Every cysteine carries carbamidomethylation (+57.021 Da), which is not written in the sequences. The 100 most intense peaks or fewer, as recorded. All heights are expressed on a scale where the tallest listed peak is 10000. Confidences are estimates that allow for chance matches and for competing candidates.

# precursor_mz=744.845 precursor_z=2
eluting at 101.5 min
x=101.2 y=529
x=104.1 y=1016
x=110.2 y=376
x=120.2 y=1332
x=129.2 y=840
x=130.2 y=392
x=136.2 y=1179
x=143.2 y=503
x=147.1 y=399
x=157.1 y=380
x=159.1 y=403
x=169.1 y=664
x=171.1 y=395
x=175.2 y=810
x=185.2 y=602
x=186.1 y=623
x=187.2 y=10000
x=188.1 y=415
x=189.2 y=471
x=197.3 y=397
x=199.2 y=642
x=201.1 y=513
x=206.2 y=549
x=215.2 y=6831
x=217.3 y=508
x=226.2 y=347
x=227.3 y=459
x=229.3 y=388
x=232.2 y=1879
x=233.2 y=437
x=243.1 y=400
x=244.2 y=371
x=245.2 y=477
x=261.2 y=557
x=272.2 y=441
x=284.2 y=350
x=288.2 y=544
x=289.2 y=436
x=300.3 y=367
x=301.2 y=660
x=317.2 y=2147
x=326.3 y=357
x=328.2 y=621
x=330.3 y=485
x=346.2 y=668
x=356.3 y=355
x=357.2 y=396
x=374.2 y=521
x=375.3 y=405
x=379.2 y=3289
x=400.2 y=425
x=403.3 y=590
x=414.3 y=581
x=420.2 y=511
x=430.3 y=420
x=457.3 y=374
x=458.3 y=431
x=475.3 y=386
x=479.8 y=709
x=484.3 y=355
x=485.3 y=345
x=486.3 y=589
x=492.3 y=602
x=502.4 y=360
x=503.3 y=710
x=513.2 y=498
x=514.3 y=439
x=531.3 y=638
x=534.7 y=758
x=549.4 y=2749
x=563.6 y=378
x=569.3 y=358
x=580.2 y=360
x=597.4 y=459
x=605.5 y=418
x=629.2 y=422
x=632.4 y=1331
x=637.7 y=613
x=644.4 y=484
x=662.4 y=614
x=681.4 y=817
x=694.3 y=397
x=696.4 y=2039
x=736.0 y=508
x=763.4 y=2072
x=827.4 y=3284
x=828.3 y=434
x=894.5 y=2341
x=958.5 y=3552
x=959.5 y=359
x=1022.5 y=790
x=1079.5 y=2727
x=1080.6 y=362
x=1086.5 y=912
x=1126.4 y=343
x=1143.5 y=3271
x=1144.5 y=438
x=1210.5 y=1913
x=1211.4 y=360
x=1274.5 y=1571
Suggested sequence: TLMGQMMM[Oxidation]GIFGR (prob. 95%)
Molecular formula: C62H105N17O17S4
Bond coverage: 11 of 12
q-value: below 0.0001
Protein's organism: Salmonella phage
Observed mass: 1487.675 Da
Stretches of unproven order: T1-L2
Annotated peaks: imm(M) at 104.1, imm(F) at 120.2, y1-H2O at 157.1, y1 at 175.2, a2 at 187.2, b2 at 215.2, y2 at 232.2, b3-H2O at 328.2, b3 at 346.2, y3 at 379.2, b4 at 403.3, y4-NH3 at 475.3, y4 at 492.3, a5 at 503.3, b5-H2O at 513.2, y5 at 549.4, b6-H2O at 644.4, b6 at 662.4, y6 at 696.4, y7 at 827.4, y7 iso1 at 828.3, y8 at 958.5, y8 iso1 at 959.5, y9 at 1086.5, y10 at 1143.5, y10 iso1 at 1144.5, y11 at 1274.5

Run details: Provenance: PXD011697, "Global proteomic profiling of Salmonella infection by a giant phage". The sample derives from Salmonella phage SPN3US. The sample: material: cells; medium: M9CA medium with glucose. Proteolysis: trypsin. Acquired on Orbitrap Fusion Lumos. Expect fragment mass errors of up to 0.5 m/z.